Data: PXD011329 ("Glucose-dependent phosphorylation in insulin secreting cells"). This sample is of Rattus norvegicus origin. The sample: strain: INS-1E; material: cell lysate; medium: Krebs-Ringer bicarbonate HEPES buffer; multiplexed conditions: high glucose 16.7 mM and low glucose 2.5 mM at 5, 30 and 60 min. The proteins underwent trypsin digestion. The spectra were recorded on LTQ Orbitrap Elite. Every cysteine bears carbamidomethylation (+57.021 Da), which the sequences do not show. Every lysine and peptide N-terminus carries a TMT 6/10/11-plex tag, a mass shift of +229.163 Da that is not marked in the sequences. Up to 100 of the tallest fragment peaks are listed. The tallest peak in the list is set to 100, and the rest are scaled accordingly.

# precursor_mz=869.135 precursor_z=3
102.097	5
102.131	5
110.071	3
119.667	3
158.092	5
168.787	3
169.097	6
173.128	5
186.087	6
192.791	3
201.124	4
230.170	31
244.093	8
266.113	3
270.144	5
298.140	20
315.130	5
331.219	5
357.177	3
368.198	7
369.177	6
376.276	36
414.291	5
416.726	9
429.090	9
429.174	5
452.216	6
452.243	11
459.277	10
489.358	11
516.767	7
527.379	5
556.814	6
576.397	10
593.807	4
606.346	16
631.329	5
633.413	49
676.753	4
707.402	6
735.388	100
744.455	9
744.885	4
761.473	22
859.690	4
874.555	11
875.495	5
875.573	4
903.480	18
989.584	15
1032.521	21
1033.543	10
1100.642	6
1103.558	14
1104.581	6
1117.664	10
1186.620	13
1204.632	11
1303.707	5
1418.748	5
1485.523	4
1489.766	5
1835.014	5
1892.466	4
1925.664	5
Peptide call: TGAFEPAEATVNAQDLQGSLK 99%
Molecular formula: C108[13C]8H187N27[15N]2O38 | Calculated mass: 2604.3801 Da | Observed mass: 2604.383 Da | Order taken from the database: G2-A3, P6-A7, T10-Q14
Ions assigned:
mz,ion
376.276,y1 +K
489.358,y2 +L
576.397,y3 +S
633.413,y4 +G
761.473,y5 +Q
874.555,y6 +L
989.584,y7 +D
331.219,b1 +T
459.277,b3 +GA
606.346,b4 +F
735.388,b5 +E
903.480,b7 +PA
1032.521,b8 +E
1103.558,b9 +A
158.092,internal NA-CO
169.097,internal PA
173.128,internal TV-CO
186.087,internal NA
201.124,internal TV
244.093,internal QD
298.140,internal EPA
315.130,internal AQD
357.177,internal QDL
369.177,internal PAEA
429.174,internal NAQD
230.170,intact tag